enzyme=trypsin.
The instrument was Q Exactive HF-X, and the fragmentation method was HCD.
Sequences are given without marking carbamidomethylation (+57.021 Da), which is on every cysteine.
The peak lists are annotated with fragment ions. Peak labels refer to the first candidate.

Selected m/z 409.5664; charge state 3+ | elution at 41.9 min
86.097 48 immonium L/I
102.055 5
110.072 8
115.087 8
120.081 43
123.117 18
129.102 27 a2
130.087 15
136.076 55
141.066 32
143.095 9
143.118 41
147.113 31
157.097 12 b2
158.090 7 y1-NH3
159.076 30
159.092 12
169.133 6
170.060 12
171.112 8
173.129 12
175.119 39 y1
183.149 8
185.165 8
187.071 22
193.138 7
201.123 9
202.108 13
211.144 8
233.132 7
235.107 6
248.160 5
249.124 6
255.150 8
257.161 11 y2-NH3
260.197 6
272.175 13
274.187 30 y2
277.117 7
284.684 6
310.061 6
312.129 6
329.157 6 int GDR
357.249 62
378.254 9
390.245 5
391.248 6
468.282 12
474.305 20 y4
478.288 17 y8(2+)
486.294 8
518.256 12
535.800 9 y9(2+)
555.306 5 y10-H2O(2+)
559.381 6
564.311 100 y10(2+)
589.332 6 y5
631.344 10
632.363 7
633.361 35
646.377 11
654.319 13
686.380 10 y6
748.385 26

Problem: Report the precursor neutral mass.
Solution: 1225.677 Da; that is (m/z − 1.00728) times 3.

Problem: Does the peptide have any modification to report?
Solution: No.

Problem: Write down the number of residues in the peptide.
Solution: 11 amino acid residues.

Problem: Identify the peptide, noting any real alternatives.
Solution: VGDRLPDSIVR 0.99

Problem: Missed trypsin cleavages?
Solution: 1 altogether: after R4.